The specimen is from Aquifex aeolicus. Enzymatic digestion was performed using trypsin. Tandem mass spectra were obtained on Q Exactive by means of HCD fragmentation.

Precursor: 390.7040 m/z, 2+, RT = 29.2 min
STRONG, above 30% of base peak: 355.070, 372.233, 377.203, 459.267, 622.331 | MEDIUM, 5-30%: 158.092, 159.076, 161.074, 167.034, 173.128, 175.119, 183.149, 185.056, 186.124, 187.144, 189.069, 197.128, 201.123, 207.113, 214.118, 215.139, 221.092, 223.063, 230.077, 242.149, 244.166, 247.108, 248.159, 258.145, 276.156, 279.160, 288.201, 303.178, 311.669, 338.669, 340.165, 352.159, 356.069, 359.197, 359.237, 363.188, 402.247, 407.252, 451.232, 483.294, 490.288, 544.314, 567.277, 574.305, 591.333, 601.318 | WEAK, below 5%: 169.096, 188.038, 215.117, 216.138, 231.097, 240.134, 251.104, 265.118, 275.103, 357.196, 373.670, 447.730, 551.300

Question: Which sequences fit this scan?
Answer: SAYGVAGR
Chance of being right: 99%

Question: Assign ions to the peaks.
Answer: 158.092 -> y1-NH3, 159.076 -> b2, 175.119 -> y1, 215.117 -> y2-NH3, 303.178 -> y3, 311.669 -> y6²⁺, 402.247 -> y4, 459.267 -> y5, 622.331 -> y6